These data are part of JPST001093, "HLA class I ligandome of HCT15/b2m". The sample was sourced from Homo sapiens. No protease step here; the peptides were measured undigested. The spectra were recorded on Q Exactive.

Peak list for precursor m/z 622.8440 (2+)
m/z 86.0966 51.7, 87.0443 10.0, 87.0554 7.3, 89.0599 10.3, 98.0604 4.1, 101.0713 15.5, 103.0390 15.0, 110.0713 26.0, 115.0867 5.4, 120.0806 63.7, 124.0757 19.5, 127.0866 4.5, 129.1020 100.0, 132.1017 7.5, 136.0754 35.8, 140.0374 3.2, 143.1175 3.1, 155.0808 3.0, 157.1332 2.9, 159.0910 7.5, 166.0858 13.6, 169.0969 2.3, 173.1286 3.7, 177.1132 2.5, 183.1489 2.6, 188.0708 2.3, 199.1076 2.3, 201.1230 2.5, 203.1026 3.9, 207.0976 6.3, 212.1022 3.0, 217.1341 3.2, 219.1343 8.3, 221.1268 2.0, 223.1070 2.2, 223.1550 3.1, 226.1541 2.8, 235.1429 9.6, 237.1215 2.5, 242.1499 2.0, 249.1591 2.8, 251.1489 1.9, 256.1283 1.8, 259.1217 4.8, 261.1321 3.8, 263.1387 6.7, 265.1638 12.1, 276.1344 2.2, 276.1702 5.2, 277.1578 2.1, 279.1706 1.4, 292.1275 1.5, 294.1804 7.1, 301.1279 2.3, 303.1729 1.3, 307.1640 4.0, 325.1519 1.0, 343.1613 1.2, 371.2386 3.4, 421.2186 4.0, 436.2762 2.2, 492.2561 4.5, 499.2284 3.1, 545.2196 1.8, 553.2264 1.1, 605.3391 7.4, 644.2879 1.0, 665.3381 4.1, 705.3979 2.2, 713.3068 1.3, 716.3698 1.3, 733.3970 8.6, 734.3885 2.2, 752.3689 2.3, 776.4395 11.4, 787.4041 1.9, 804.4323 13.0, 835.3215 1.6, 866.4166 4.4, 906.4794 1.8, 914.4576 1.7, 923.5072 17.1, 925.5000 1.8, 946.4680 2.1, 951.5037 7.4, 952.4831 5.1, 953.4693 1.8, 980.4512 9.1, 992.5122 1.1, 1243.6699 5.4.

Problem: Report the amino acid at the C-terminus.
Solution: Phenylalanine, F.

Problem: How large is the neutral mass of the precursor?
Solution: Evaluating 2 × (m/z − 1.00728) gives 1243.673 Da.

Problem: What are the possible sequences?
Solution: RYTALQAFKF
Confidence: high, 99%

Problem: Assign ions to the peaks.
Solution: 86.10 -> immonium L/I | 101.07 -> immonium Q | 120.08 -> immonium F | 136.08 -> immonium Y | 166.09 -> y1 | 276.17 -> y2-H2O | 294.18 -> y2 | 303.17 -> b5++ | 421.22 -> b3 | 492.26 -> b4 | 605.34 -> b5 | 705.40 -> a6 | 716.37 -> b6-NH3 | 733.40 -> b6 | 776.44 -> a7 | 787.40 -> b7-NH3 | 804.43 -> b7 | 923.51 -> a8 | 951.50 -> b8

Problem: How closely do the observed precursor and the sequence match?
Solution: Error in ppm: +1.7 (calculated m/z 622.8429).

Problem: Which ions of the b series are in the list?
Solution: b3, b4, b5, b6, b7 and b8.